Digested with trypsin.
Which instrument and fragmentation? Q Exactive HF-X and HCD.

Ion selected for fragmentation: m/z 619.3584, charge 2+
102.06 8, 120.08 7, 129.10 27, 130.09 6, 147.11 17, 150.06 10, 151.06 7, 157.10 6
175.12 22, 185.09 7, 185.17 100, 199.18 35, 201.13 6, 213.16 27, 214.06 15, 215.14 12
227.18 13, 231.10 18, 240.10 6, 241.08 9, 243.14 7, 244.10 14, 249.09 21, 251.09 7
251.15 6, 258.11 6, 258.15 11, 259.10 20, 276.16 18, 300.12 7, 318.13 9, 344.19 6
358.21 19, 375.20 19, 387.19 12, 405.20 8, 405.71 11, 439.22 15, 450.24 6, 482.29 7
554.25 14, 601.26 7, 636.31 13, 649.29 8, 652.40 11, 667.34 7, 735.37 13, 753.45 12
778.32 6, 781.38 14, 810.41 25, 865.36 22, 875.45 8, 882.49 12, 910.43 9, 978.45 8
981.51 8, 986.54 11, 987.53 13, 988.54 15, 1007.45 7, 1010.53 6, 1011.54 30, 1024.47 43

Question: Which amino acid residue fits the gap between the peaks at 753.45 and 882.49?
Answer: Between the peaks lies a gap of 129.04, matching glutamate (E), for which the residue mass is 129.04.

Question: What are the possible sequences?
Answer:
* IIEETGLAVHR | 99%

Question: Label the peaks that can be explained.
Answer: 199.18 [a2], 1011.54 [y9], 175.12 [y1], 227.18 [b2], 753.45 [y7], 882.49 [y8], 652.40 [y6], 102.06 [imm E], 482.29 [y4]

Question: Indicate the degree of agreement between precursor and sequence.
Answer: The m/z calculates to 619.3486, so the error is +15.8 ppm.